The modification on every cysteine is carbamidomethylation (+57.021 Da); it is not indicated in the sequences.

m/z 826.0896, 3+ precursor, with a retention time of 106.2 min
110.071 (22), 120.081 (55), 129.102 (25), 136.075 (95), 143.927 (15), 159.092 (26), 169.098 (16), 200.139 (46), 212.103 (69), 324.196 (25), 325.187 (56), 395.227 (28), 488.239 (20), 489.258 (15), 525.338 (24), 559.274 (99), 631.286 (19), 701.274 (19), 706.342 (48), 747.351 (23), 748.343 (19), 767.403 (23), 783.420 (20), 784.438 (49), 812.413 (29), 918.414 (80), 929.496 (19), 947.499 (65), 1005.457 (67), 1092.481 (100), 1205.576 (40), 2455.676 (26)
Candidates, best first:
1. QVLALCVYPNLLSSPDFPEDAK (0.90)
Calculated monoisotopic mass: 2475.2356 Da
Intensity explained: 80%
Cleavages seen: 9 of 21
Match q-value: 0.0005
Taxon: Rattus norvegicus
Order not shown by the fragments: Q1-L5, C6-V7, P9-L11, P15-D16, P18-K22
Peak labels: y5 at 559.274; y6 at 706.342; y8 at 918.414; y9 at 1005.457; y10 at 1092.481; y11 at 1205.576; b5 at 525.338; b7 at 784.438; b8 at 947.499; y1-H2O at 129.102; b3-NH3 at 324.196; b4-NH3 at 395.227; b7-NH3 at 767.403; b8-H2O at 929.496; a2 at 200.139; internal PN at 212.103; internal PNL at 325.187; internal PDFPED at 701.274; immonium F at 120.081; immonium Y at 136.075

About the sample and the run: Origin (species): Rattus norvegicus. DSG-crosslinked tissue lysates immunoprecipitated (anti-Arc antibody or nanobody), SDS-PAGE, Coomassie-stained bands excised, in-gel trypsin digest; nanoLC C18 with Exploris 480, FAIMS (CV -45/-65 V), DDA. Protein digestion was performed with trypsin. Data were collected with HCD fragmentation on Orbitrap Exploris 480.